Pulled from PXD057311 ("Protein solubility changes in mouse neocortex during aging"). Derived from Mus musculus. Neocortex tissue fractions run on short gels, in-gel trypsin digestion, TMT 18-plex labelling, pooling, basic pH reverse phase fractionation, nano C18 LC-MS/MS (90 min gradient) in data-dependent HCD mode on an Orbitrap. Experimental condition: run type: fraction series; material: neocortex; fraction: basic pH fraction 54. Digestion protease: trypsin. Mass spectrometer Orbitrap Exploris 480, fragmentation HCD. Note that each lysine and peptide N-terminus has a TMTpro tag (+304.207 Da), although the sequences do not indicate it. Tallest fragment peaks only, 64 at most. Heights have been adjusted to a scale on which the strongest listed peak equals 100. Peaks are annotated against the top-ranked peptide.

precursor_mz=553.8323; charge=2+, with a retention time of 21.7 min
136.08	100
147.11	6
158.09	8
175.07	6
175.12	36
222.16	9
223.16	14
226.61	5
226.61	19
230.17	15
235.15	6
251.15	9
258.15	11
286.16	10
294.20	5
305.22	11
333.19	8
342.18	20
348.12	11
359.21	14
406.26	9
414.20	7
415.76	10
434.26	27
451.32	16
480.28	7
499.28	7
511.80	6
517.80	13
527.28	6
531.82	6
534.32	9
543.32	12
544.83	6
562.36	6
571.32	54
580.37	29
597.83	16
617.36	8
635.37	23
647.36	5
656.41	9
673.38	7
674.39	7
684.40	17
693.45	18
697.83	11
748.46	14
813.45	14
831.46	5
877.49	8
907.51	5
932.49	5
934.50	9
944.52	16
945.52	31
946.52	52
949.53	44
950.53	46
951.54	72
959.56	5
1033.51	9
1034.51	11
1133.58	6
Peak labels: y(1)-NH3 158.09; y(1) 175.12; whole tag 305.22; y(3)-NH3 342.18; y(3) 359.21; b(1) 406.26; b(2) 534.32; precursor-H2O(2+) 544.83; b(3)-H2O 617.36; b(3) 635.37; b(4) 748.46
Leading candidate: TQTLPSR
Match confidence: probable
Competing matches: none
Chemical formula: C41[13C]7H84N12[15N]2O15
Monoisotopic mass: 1105.6416 Da
Intensity explained: 15%
Backbone bonds with an ion: 5 of 6
Stretches of unproven order: P5-S6